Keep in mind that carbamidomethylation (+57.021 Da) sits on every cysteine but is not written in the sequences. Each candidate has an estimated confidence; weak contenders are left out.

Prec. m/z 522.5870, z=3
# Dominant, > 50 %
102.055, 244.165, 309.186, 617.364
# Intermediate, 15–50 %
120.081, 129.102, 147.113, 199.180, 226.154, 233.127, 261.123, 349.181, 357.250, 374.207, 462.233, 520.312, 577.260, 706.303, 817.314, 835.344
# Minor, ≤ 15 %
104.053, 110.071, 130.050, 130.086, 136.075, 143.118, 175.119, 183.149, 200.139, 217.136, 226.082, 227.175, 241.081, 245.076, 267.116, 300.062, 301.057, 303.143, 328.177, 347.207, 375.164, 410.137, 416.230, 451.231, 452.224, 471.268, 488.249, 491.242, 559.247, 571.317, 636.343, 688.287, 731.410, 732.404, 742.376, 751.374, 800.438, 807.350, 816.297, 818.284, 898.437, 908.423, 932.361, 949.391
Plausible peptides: {"KAFDDEENPYLPK": "firm"}
Modified residues: none | Precursor mass error: -1.1 ppm | Share of listed intensity explained: 72% | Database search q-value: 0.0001
Assignments:
102.055	imm. E
120.081	imm. F
129.102	y_1-H2O
130.086	y_1-NH3
136.075	imm. Y
147.113	y_1
200.139	b_2
226.154	y_2-H2O
233.127	internal-PY-CO
244.165	y_2
245.076	internal-DE
261.123	internal-PY
309.186	y_5++
347.207	b_3
357.250	y_3
374.207	internal-PYL
375.164	internal-NPY
462.233	b_4
488.249	internal-NPYL
520.312	y_4
559.247	b_5-H2O
577.260	b_5
617.364	y_5
688.287	b_6-H2O
706.303	b_6
731.410	y_6
807.350	a_7
835.344	b_7
932.361	b_8-NH3
949.391	b_8

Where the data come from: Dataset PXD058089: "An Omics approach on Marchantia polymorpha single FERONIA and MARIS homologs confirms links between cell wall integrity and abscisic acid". The biological source of the sample is Marchantia polymorpha. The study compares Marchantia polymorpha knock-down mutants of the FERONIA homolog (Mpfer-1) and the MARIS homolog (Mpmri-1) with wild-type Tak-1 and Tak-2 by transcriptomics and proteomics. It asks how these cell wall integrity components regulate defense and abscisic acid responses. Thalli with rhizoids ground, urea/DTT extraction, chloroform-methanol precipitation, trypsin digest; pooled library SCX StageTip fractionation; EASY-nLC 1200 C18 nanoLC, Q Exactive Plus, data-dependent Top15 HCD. Conditions of this sample: run type: fraction series; material: thallus with rhizoids; pooled conditions: Tak-1, Tak-2, Mpfer-1, Mpmri-1; extract: strong cation exchange fractionation; fraction: SCX fraction 7. Protein cleavage by trypsin. Instrument: Q Exactive Plus, HCD.